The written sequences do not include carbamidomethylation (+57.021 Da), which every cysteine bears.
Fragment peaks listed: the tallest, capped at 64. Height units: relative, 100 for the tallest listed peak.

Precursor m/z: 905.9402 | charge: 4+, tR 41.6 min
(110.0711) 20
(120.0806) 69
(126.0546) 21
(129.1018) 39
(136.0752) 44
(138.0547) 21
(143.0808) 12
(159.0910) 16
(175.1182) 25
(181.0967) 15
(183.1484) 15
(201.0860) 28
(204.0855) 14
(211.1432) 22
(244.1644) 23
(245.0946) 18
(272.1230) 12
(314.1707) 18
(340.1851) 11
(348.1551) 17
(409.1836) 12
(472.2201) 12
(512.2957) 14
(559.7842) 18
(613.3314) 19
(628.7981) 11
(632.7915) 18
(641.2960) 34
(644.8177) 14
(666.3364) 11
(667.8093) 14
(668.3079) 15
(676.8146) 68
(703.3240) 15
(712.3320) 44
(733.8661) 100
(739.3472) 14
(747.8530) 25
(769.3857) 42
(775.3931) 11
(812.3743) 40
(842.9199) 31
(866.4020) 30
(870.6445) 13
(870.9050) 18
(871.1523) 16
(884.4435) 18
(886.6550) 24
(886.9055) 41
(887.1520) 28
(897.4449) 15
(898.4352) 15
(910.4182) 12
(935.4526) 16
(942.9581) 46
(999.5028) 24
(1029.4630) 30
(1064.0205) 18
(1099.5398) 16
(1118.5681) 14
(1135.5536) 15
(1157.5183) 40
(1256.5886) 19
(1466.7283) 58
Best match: M(ox)PNLLGHTSQGEAAAELAEFAPLVQYGCHSHLR
Estimated probability: 99%
Modifications: oxidation on M1 | Elemental formula: C157H242N46O49S2 | Calculated mass: 3619.7300 Da | Precursor mass error: +0.5 ppm | Intensity explained: 69% | Bond coverage: 17 of 32 | Protein match: Frizzled-9 (FZD9, O00144) | Organism: Homo sapiens
Ions assigned: 733.87 = y12++; 120.08 = immonium F; 676.81 = b13++; 1466.73 = y12+; 942.96 = y16++; 136.08 = immonium Y; 712.33 = b14++; 769.39 = y13++; 812.37 = b16++; 1157.52 = y9+; 641.30 = b12++; 842.92 = y14++; 866.40 = y7+; 1029.46 = y8+; 201.09 = int(EA); 175.12 = y1+; 747.85 = b15++; 999.50 = y17++; 211.14 = int(PL); 110.07 = immonium H; 1256.59 = y10+; 245.09 = b2+; 1064.02 = y18++; 314.17 = int(AEL); 348.16 = int(AEF); 1099.54 = y19++; 703.32 = b14-H2O++; 181.10 = b2-CH4SO+; 183.15 = int(PL-CO); 668.31 = b13-H2O++ iso1; 898.44 = y15-H2O++; 512.30 = y4+; 667.81 = b13-H2O++; 272.12 = int(EAA); 472.22 = b4+; 143.08 = int(AA); 628.80 = y10++

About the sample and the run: Taxon: Homo sapiens. Experimental condition: material: urine; clinical group: healthy; extract: protein fraction (ultrafiltration retentate, digested); fraction: fraction 7-9; method: LC-MS/MS, Q Exactive. Fragment ions were generated by HCD.